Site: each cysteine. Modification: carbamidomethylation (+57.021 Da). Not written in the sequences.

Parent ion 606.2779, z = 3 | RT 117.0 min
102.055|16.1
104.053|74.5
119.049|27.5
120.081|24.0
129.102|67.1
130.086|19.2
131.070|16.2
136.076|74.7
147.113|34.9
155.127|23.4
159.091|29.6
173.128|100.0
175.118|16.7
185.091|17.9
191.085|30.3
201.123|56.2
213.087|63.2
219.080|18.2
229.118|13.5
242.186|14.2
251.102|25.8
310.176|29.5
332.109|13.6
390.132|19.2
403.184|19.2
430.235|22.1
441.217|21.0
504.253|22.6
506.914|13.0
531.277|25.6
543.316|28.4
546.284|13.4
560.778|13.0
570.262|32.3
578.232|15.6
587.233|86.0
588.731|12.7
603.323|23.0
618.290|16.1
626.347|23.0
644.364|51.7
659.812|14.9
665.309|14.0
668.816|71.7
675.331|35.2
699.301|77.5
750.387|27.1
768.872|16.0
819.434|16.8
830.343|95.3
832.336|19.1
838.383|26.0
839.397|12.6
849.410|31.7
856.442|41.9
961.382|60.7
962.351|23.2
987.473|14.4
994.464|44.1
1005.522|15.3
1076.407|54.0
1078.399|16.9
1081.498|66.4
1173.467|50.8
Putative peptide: IKN(deam)SVTPDMMEEMYK
Confidence: confident, 99%
Calculated mass: 1815.8093 Da | Mass error: +1.4 ppm | Bonds covered: 11 of 14 | Source protein: Large ribosomal subunit protein uL18 (RPL5, P46777) | Species: Homo sapiens
Peaks accounted for: imm(E) 102.055; imm(M) 104.053; y_1-H2O 129.102; y_1-NH3 130.086; imm(Y) 136.076; y_1 147.113; internal VT-CO 173.128; internal PD-CO 185.091; internal VT 201.123; internal PD 213.087; b_2 242.186; y_2 310.176; internal MEE 390.132; internal N(deam)SVT 403.184; y_3 441.217; b_5 543.316; y_4 570.262; y_9-H2O++ 578.232; y_9++ 587.233; b_6-H2O 626.347; b_6 644.364; y_5 699.301; y_6 830.343; b_8 856.442; y_7 961.382; b_9 987.473; y_8 1076.407; y_9 1173.467

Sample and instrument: The sample analysed here came from Homo sapiens. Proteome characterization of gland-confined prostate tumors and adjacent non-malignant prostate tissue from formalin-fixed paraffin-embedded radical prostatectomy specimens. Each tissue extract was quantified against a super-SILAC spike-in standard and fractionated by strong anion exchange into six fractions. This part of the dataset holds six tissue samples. Conditions of this sample: material: FFPE prostate tissue; extract: whole cell protein extract; method: super-SILAC spike-in, SAX fractionation, Q Exactive. Fragmentation type: HCD.